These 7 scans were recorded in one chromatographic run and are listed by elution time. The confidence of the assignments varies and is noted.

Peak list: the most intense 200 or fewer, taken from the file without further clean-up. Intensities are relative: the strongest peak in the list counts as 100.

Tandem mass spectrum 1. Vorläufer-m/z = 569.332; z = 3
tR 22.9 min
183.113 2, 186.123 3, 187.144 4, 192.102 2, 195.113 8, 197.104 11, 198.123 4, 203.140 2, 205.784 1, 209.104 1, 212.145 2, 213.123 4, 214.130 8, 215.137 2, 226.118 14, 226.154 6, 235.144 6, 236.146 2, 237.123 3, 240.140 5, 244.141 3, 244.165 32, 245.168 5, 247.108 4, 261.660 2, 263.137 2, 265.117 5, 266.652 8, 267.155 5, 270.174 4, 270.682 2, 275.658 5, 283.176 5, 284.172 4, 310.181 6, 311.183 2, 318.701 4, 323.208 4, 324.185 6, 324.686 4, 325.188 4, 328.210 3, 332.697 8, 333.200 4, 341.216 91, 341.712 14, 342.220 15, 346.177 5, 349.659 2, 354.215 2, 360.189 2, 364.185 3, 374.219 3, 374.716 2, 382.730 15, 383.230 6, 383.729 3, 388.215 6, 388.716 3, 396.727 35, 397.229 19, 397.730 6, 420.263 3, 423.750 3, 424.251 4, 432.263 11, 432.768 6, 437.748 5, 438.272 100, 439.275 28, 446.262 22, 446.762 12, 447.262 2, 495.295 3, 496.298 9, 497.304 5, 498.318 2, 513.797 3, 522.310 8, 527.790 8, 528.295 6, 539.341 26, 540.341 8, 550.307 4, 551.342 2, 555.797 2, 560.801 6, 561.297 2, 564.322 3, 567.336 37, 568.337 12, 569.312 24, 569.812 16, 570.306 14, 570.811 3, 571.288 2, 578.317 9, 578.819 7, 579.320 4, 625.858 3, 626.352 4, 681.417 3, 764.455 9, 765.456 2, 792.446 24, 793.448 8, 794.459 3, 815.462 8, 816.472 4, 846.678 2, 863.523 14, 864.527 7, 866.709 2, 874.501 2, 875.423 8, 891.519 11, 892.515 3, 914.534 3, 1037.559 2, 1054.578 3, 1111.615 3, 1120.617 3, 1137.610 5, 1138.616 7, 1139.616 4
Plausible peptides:
* GRPK(cam)APQVYTIPPPK - 0.70
Labelled peaks: 244.165: y2, 341.216: y3, 438.272: y4, 815.462: y7, 914.534: y8, 214.130: b2, 496.298: b4, 567.336: b5, 284.172: b5++, 332.697: b6++, 792.446: b7, 396.727: b7++, 891.519: b8, 446.262: b8++, 1054.578: b9, 527.790: b9++, 578.317: b10++, 226.154: y2-H2O, 323.208: y3-H2O, 420.263: y4-H2O, 197.104: b2-NH3, 240.140: b4-NH3++, 550.307: b5-NH3, 275.658: b5-NH3++, 324.185: b6-NH3++, 388.215: b7-NH3++, 437.748: b8-NH3++, 1037.559: b9-NH3, 1137.610: b10-H2O, 625.858: b11-H2O++, 539.341: a5, 764.455: a7, 863.523: a8, 187.144: internal TI-CO, 195.113: internal PP, 198.123: internal PQ-CO, 215.137: internal TI, 226.118: internal PQ, 235.144: internal VY-CO, 237.123: internal YT-CO, 247.108: internal YT-H2O, 263.137: internal VY, 265.117: internal YT, 283.176: internal PK(cam), 325.188: internal PQV, 346.177: internal VYT-H2O, 354.215: internal PK(cam)A, 364.185: internal VYT, 439.275: internal RPK(cam), 579.320: internal PK(cam)APQ, 236.146: internal VY-CO isotope, 245.168: y2 isotope, 324.686: b6-NH3++ isotope, 333.200: b6++ isotope, 342.220: y3 isotope, 388.716: b7-NH3++ isotope, 397.229: b7++ isotope, 397.730: b7++ 2nd isotope, 446.762: b8++ isotope, 447.262: b8++ 2nd isotope, 497.304: b4 isotope, 528.295: b9++ isotope, 540.341: a5 isotope, 568.337: b5 isotope, 578.819: b10++ isotope, 765.456: a7 isotope, 793.448: b7 isotope, 816.472: y7 isotope, 864.527: a8 isotope, 892.515: b8 isotope, 1138.616: b10-H2O isotope, 1139.616: b10-H2O 2nd isotope

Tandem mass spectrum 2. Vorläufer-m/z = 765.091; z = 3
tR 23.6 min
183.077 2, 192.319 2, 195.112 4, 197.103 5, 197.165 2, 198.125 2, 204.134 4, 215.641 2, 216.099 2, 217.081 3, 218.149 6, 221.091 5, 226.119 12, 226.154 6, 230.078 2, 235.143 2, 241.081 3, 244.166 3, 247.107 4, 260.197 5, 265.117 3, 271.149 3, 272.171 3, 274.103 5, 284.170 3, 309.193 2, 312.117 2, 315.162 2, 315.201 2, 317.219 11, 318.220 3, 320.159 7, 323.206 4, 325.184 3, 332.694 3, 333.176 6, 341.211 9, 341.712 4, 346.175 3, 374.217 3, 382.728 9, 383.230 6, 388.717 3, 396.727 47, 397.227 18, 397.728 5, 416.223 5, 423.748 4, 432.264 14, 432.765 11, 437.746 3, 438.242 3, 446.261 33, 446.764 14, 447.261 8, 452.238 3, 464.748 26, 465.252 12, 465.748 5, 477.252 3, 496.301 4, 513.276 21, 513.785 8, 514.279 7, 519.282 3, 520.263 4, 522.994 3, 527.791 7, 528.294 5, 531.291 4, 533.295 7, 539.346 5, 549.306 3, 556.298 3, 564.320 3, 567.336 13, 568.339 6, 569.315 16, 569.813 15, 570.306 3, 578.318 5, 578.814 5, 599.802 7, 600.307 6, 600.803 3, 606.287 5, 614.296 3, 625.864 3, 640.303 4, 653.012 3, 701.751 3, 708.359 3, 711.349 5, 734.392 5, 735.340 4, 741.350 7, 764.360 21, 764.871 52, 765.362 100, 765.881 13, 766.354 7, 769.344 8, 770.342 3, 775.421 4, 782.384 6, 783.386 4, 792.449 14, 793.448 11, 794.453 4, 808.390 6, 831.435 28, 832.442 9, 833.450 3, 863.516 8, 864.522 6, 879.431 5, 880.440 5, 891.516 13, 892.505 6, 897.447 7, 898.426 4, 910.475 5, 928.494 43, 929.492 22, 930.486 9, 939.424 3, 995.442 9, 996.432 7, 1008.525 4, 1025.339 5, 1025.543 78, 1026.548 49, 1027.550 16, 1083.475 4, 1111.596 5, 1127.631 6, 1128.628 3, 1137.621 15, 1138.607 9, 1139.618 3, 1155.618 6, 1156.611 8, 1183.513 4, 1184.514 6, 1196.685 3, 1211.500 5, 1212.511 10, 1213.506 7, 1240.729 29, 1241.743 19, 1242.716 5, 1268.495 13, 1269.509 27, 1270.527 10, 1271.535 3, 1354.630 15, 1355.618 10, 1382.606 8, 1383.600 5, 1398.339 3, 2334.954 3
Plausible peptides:
* GRPK(cam)APQVYTIPPPKEQMAK - 0.55
* (cam)-GRPKAPQVYTIPPPKEQMAK - 0.15
These differ only in where the modification sits.
Labelled peaks for the leading candidate: 218.149: y2, 477.252: y4, 606.287: y5, 734.392: y6, 831.435: y7, 416.223: y7++, 928.494: y8, 464.748: y8++, 1025.543: y9, 513.276: y9++, 1138.607: y10, 496.301: b4, 567.336: b5, 284.170: b5++, 332.694: b6++, 792.449: b7, 396.727: b7++, 891.516: b8, 446.261: b8++, 527.791: b9++, 1155.618: b10, 578.318: b10++, 910.475: y8-H2O, 1008.525: y9-NH3, 197.103: b2-NH3, 775.421: b7-NH3, 437.746: b8-NH3++, 519.282: b9-NH3++, 1137.621: b10-H2O, 569.315: b10-H2O++, 625.864: b11-H2O++, 863.516: a8, 1127.631: a10, 195.112: internal PP, 198.125: internal PQ-CO, 226.119: internal PQ, 226.154: internal PK, 247.107: internal YT-H2O, 265.117: internal YT, 323.206: internal PPK, 549.306: internal PPPKE, 614.296: internal PKEQM, 711.349: internal PPKEQM, 397.227: b7++ isotope, 397.728: b7++ 2nd isotope, 446.764: b8++ isotope, 465.252: y8++ isotope, 528.294: b9++ isotope, 568.339: b5 isotope, 569.813: b10-H2O++ isotope, 578.814: b10++ isotope, 793.448: b7 isotope, 794.453: b7 2nd isotope, 832.442: y7 isotope, 833.450: y7 2nd isotope, 864.522: a8 isotope, 929.492: y8 isotope, 1026.548: y9 isotope, 1027.550: y9 2nd isotope, 1128.628: a10 isotope, 1139.618: y10 isotope

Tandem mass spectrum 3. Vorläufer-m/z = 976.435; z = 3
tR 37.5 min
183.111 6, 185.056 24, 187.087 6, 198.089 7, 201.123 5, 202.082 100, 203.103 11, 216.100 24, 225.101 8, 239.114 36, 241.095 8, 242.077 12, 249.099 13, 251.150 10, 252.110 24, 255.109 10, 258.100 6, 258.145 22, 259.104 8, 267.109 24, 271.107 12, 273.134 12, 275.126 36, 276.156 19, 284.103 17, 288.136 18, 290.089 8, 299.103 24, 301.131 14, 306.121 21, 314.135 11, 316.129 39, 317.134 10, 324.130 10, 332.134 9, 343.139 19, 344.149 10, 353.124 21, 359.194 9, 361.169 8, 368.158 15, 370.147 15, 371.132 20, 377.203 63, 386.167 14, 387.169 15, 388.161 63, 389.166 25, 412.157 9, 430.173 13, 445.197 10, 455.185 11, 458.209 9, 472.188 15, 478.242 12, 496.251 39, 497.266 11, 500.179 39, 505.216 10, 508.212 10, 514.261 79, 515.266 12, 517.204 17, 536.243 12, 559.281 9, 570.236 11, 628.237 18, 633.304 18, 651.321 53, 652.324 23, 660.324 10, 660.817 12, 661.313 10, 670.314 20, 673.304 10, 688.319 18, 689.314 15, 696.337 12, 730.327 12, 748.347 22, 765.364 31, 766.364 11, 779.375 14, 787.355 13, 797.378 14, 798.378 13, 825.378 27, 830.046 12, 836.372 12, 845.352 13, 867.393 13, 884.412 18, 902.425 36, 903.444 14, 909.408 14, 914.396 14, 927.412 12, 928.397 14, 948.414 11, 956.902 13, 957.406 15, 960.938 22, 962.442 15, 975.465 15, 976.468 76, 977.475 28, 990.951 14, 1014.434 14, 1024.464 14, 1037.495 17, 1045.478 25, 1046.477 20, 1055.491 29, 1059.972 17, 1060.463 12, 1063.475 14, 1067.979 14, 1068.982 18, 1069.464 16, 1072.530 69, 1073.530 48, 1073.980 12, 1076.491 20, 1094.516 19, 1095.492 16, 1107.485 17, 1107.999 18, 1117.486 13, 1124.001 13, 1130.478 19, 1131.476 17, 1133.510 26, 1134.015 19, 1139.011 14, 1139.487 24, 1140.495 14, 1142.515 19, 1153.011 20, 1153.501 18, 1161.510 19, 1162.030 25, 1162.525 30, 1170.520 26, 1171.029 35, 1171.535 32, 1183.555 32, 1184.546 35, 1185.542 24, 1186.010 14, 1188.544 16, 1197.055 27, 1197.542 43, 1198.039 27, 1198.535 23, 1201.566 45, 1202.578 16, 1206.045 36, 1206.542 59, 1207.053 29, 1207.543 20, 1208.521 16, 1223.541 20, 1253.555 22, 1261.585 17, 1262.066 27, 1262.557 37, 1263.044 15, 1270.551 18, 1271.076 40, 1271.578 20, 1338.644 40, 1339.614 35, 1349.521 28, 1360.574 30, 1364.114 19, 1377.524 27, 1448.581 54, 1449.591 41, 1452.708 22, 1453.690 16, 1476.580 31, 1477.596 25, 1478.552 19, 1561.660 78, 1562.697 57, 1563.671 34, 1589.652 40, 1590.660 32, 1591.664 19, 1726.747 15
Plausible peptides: unassigned

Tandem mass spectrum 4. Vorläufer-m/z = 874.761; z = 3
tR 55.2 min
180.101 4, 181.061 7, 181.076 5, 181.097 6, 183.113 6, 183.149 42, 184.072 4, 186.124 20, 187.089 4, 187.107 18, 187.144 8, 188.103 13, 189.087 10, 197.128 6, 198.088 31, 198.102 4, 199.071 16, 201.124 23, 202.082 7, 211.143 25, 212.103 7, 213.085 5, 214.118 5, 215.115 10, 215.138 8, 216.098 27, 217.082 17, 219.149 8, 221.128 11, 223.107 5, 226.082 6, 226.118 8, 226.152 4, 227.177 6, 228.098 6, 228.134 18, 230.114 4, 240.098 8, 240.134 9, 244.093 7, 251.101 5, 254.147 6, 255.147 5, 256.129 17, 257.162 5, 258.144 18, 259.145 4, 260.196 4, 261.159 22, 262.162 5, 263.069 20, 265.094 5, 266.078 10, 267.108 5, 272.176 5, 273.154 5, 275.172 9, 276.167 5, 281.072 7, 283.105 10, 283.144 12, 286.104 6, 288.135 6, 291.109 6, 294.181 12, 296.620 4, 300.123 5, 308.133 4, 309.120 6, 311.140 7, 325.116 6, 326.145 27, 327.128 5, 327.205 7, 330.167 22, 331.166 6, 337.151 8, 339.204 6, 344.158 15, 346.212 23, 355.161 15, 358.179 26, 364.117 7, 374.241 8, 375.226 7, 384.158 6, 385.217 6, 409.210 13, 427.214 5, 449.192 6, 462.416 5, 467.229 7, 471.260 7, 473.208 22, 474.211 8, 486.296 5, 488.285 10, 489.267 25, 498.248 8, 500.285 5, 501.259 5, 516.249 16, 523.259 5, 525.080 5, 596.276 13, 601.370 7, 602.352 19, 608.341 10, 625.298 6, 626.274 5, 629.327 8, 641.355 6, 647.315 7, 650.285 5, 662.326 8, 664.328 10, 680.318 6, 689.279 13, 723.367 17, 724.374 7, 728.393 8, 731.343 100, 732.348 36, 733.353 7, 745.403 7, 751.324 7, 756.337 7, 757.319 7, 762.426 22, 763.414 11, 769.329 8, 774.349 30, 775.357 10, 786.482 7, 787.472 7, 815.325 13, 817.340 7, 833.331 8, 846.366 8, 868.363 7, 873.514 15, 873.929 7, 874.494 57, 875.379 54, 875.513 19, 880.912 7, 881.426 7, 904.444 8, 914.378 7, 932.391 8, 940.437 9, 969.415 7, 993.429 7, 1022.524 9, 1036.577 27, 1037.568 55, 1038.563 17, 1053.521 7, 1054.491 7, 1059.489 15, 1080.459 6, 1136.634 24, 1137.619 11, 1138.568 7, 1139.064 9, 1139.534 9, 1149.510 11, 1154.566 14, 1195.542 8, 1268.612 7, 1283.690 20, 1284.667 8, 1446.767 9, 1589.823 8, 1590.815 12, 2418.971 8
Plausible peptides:
* NTQPIM(ox)DTDGSYFVYSK(cm)LNVQK - 0.35
Labelled peaks: 275.172: y2, 374.241: y3, 488.285: y4, 601.370: y5, 787.472: y6, 1037.568: y8, 1136.634: y9, 1446.767: y11, 1590.815: y13, 216.098: b2, 344.158: b3, 257.162: y2-H2O, 258.144: y2-NH3, 471.260: y4-NH3, 198.088: b2-H2O, 199.071: b2-NH3, 326.145: b3-H2O, 327.128: b3-NH3, 188.103: a2, 327.205: internal LNV, 339.204: internal QPI, 358.179: internal PIM(ox), 364.117: internal M(ox)DT, 473.208: internal PIM(ox)D, 689.279: internal PIM(ox)DTD, 259.145: y2-NH3 isotope, 474.211: internal PIM(ox)D isotope, 1038.563: y8 isotope

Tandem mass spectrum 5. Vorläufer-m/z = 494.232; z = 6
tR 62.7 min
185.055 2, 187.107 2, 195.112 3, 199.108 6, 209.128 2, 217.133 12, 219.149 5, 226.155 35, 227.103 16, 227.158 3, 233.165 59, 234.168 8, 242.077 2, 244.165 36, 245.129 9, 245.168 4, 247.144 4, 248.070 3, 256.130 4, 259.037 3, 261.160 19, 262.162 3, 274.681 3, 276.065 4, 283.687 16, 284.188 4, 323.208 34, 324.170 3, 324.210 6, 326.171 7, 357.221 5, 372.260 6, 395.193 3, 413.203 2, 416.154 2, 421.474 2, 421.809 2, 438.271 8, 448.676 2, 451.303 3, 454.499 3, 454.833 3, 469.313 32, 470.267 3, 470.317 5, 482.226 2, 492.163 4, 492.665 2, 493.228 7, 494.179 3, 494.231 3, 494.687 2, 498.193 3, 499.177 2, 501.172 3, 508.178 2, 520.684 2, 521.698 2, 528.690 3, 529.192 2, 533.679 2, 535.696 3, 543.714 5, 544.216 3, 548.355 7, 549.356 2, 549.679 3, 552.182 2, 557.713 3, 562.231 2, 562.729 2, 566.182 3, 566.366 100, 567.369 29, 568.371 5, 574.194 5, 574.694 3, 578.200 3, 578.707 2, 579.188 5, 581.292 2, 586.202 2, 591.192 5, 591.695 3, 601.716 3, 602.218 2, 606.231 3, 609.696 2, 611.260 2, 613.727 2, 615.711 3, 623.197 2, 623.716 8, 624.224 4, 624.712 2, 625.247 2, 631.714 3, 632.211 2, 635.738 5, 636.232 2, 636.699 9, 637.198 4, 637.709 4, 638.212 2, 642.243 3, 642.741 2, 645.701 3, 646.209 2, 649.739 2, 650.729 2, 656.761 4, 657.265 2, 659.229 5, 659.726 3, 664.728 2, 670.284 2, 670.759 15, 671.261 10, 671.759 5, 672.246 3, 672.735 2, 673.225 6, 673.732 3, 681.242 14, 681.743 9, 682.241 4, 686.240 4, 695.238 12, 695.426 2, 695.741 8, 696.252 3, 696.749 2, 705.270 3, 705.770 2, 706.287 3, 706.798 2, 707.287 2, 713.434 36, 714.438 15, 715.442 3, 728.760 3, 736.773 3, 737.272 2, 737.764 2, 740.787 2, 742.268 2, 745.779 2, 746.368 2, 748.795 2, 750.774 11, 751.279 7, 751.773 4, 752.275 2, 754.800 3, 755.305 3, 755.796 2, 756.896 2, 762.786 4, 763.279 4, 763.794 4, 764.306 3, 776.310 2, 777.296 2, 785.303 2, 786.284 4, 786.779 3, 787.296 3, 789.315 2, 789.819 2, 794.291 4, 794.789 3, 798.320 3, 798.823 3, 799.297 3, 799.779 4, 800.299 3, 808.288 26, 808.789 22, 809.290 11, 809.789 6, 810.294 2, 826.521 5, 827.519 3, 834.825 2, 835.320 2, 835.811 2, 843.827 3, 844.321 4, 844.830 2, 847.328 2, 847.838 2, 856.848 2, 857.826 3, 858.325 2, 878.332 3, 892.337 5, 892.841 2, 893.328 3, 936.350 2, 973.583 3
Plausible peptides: no confident match

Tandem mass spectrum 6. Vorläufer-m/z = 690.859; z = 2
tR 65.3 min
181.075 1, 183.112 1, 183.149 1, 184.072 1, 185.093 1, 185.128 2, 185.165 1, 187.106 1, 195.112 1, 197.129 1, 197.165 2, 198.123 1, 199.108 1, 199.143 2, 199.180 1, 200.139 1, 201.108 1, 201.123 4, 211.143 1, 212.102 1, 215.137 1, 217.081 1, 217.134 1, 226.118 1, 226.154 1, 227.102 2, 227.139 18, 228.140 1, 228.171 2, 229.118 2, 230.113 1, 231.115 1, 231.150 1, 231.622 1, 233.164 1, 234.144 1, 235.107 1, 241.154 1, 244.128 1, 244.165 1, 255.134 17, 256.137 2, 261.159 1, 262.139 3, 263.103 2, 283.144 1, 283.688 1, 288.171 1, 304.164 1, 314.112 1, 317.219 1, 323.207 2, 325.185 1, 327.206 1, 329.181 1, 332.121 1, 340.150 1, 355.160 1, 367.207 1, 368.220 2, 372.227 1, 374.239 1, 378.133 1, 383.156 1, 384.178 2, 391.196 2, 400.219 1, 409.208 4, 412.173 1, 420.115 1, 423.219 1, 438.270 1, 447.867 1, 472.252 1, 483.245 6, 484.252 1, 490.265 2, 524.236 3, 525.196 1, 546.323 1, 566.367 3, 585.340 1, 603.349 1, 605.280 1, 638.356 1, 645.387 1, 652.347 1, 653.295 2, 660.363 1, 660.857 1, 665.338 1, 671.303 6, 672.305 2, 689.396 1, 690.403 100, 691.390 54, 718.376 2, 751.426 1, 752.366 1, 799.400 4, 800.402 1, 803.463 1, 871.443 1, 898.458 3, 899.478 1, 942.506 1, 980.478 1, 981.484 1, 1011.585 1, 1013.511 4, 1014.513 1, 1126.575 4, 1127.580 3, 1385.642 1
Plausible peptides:
* (+26)-VELDVKFDFDK - 0.90
Calculated monoisotopic mass: 1379.6973 Da | Bond coverage: 8 of 10 | Order taken from the database: V1-E2, D10-K11
Labelled peaks: 262.139: y2, 409.208: y3, 524.236: y4, 671.303: y5, 799.400: y6, 898.458: y7, 1013.511: y8, 1126.575: y9, 255.134: b2, 368.220: b3, 483.245: b4, 244.128: y2-H2O, 391.196: y3-H2O, 653.295: y5-H2O, 227.139: a2, 201.123: internal LD-CO, 228.171: internal VK, 229.118: internal LD, 235.107: internal FD-CO, 263.103: internal FD, 490.265: internal DVKF, 525.196: internal FDFD, 228.140: a2 isotope, 256.137: b2 isotope, 484.252: b4 isotope, 672.305: y5 isotope, 800.402: y6 isotope, 1014.513: y8 isotope, 1127.580: y9 isotope

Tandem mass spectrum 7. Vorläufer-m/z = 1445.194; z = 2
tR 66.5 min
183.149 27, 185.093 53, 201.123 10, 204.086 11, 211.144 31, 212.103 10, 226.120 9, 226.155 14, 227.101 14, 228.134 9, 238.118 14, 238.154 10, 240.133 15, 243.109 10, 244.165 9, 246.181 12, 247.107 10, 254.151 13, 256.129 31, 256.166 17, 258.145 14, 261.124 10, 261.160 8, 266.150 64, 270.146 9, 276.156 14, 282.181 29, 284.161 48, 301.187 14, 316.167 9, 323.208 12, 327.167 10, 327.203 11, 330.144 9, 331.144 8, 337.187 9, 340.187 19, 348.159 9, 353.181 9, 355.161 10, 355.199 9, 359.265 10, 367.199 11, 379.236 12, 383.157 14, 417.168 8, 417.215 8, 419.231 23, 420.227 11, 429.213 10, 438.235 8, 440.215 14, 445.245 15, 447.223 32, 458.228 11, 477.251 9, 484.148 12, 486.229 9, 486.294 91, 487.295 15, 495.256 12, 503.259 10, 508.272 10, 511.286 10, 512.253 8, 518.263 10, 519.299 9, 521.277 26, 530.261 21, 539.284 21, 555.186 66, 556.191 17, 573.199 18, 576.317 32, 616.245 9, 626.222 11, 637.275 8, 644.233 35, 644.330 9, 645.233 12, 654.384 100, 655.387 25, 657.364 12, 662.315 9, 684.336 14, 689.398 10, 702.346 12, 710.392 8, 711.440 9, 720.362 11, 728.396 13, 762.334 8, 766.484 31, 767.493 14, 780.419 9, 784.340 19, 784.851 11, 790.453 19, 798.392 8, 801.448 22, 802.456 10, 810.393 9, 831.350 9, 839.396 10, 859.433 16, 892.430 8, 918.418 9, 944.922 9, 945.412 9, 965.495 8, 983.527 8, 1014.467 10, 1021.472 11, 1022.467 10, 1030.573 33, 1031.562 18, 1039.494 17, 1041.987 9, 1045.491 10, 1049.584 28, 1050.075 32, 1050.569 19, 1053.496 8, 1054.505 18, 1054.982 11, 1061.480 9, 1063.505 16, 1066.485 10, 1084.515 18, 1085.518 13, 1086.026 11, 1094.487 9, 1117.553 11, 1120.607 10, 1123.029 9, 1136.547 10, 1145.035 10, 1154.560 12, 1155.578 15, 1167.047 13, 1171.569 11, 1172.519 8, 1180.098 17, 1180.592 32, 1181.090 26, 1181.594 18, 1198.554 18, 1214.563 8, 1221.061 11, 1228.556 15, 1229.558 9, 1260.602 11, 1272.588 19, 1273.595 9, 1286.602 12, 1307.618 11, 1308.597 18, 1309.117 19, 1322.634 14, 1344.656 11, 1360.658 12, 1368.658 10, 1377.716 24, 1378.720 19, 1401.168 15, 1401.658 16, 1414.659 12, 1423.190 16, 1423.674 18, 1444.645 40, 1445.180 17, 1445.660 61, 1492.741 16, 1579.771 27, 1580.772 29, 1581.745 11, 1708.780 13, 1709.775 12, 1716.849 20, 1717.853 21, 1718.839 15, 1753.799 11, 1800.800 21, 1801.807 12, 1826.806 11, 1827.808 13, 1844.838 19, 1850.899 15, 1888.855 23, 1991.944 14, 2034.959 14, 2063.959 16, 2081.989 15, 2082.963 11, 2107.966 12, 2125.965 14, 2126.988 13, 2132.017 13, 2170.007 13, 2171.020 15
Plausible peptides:
* TTAPSVYPLAPVC(cam)GDTTGSSVTLGC(cam)LVK plus a calcium ion in place of two protons (+37.947 Da), site not determined - 0.40
Labelled peaks: 246.181: y2, 359.265: y3, 519.299: y4, 576.317: y5, 689.398: y6, 790.453: y7, 1120.607: y11, 1888.855: y18, 944.922: y18++, 2170.007: y21, 1167.047: y22++, 1308.597: y25++, 458.228: b5, 720.362: b7, 1826.806: b18, 185.093: b2-H2O, 256.129: b3-H2O, 353.181: b4-H2O, 440.215: b5-H2O, 539.284: b6-H2O, 702.346: b7-H2O, 983.527: b10-H2O, 1827.808: b18 isotope, 2171.020: y21 isotope

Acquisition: The proteins had been digested by trypsin. Measured on Q Exactive (HCD).